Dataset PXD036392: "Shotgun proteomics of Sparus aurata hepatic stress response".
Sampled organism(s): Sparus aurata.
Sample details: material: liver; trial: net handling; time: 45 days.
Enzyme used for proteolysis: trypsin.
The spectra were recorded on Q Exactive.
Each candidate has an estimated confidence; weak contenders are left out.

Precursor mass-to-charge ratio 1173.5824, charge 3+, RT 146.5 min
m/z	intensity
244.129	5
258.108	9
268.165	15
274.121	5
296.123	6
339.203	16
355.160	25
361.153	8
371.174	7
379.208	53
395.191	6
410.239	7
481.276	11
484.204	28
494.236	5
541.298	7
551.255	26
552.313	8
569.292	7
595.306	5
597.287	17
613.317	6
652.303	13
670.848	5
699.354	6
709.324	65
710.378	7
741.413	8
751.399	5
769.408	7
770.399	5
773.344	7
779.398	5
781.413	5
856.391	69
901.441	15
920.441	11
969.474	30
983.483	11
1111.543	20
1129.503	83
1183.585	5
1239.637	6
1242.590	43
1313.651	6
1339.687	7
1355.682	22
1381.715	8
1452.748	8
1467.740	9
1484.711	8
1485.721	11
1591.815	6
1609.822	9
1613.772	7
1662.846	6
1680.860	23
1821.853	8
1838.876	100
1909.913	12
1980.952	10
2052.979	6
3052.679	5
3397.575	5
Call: EVKPESVSLC(cam)PLGAAAAPEQELLC(cam)IFGTGDFGR
Assignment confidence: confident
Other contenders: none in contention
PTMs: carbamidomethylation on C10 and carbamidomethylation on C24; Molecular formula: C154H244N40O50S2; Monoisotopic mass: 3517.7221 Da; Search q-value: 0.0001; Source protein: STEAP family member 4 (STEAP4, A0A671TTR3); Precursor neutral mass: 3517.725 Da
Assigned peaks: internal-EQ = 258.108; internal-PLG = 268.165; internal-LC(cam) = 274.121; b3-H2O = 339.203; y7++ = 355.160; internal-SLC(cam) = 361.153; internal-LC(cam)P = 371.174; y3 = 379.208; internal-PLGAA = 410.239; internal-PLGAAA = 481.276; internal-PEQE = 484.204; y4 = 494.236; y5 = 551.255; internal-PEQEL = 597.287; internal-PESVSL = 613.317; y6 = 652.303; y7 = 709.324; a7 = 741.413; b7-H2O = 751.399; b7 = 769.408; y8 = 856.391; y9 = 969.474; b10-H2O = 1111.543; y10 = 1129.503; y11 = 1242.590; b12 = 1339.687; y12 = 1355.682; b14 = 1467.740; y13 = 1484.711; y13 13C = 1485.721; b16-H2O = 1591.815; b16 = 1609.822; b17-H2O = 1662.846; b17 = 1680.860; y16-NH3 = 1821.853; y16 = 1838.876; y17 = 1909.913; y18 = 1980.952